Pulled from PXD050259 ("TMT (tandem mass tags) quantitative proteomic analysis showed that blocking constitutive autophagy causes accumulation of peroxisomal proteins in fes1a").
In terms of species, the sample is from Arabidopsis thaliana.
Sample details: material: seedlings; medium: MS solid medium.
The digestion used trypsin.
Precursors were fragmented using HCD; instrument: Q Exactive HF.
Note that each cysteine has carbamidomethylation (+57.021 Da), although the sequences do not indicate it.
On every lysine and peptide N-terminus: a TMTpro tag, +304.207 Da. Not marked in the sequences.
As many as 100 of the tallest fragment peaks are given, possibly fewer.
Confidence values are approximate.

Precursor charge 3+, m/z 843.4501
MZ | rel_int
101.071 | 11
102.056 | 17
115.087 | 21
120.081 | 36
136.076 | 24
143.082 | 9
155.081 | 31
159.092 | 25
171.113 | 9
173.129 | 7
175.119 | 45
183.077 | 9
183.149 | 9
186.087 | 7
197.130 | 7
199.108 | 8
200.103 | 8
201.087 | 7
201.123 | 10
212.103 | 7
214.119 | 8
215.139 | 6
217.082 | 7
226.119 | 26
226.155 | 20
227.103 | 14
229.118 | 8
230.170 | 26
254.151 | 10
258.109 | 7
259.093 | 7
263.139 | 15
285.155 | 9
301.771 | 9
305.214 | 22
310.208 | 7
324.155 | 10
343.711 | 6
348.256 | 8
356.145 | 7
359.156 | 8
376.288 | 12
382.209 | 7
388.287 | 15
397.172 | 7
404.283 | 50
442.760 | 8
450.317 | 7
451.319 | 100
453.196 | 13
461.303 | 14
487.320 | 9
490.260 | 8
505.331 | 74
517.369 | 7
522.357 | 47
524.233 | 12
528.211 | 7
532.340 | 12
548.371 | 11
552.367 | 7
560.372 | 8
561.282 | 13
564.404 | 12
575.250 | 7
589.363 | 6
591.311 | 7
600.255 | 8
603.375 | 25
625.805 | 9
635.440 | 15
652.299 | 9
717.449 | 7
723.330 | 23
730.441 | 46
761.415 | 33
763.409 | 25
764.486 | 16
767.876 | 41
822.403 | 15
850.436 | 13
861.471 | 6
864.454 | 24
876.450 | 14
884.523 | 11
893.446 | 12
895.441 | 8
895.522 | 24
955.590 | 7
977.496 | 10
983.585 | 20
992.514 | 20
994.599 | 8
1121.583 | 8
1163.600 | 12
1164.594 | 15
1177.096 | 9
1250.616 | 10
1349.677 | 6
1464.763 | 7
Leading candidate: VQACTQEEVNAVMELAK
Conf.: 99%
Molecular formula: C95[13C]14H184N24[15N]4O35S2; Calculated monoisotopic mass: 2527.3271 Da; Explained intensity: 34%; Residues the ladder does not order: E7-V9, N10-A11
Marked peaks: 101.071: immonium Q, 102.056: immonium E, 285.155: int(VNA), 305.214: tag ion, 359.156: int(TQE), 376.288: a1, 404.283: b1, 451.319: y1, 505.331: y2-NH3, 522.357: y2, 532.340: b2, 603.375: b3, 635.440: y3, 763.409: b4, 764.486: y4, 864.454: b5, 895.522: y5, 992.514: b6, 994.599: y6, 1349.677: b9